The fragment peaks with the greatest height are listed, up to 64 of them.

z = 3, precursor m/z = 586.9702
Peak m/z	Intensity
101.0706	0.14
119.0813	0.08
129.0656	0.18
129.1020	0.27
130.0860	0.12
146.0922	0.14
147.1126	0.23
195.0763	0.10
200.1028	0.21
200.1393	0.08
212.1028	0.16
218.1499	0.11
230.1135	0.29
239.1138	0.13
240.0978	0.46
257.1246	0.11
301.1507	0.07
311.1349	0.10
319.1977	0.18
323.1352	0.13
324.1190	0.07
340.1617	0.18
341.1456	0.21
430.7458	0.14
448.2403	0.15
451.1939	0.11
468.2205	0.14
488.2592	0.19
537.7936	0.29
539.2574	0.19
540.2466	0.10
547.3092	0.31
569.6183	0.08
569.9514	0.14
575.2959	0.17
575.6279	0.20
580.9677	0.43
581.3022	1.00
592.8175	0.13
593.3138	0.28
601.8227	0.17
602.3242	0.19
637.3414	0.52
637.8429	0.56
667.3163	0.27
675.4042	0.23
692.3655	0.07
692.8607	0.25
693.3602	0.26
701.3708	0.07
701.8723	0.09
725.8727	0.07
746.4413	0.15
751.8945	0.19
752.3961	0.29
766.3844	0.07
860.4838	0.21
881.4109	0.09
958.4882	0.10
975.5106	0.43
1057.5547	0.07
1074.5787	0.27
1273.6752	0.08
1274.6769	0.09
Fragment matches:
147.1126,y1+ +K
218.1499,y2+ +A
319.1977,y3+ +T
448.2403,y4+ +E
547.3092,y5+ +V
675.4042,y6+ +K
746.4413,y7+ +A
860.4838,y8+ +N
430.7458,y8++
975.5106,y9+ +D
488.2592,y9++
1074.5787,y10+ +V
537.7936,y10++
601.8227,y11++ +Q
1273.6752,y12+ +A
637.3414,y12++
701.3708,y13++ +Q
751.8945,y14++ +T
257.1246,b2+ +QQ
129.1020,y1-H2O+
130.0860,y1-NH3+
200.1393,y2-H2O+
958.4882,y9-NH3+
1057.5547,y10-NH3+
592.8175,y11-H2O++
593.3138,y11-NH3++
692.3655,y13-H2O++
692.8607,y13-NH3++
239.1138,b2-H2O+
240.0978,b2-NH3+
340.1617,b3-H2O+
341.1456,b3-NH3+
468.2205,b4-H2O+
539.2574,b5-H2O+
540.2466,b5-NH3+
667.3163,b6-H2O+
766.3844,b7-H2O+
881.4109,b8-H2O+
101.0706,a1+
580.9677,parent-H2O+++
200.1028,internal QA
212.1028,internal QT-H2O
230.1135,internal QT
301.1507,internal TQA
602.3242,y11++ isotope
637.8429,y12++ isotope
693.3602,y13-NH3++ isotope
701.8723,y13++ isotope
752.3961,y14++ isotope
1274.6769,y12+ isotope
Possible identities:
1. QQTQAQVDNAKVETAK, high
Modified residues: none | Molecular formula: C72H123N23O28 | Calculated monoisotopic mass: 1757.8908 Da | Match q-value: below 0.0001 | Precursor neutral mass: 1757.889 Da | Order taken from the database: none

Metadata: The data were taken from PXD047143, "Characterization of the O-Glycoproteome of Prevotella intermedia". The sample derives from Prevotella intermedia ATCC 25611 = DSM 20706. Experimental condition: strain: ATCC 25611. The peptides result from digestion with trypsin. Spectrometer: Orbitrap Fusion Lumos.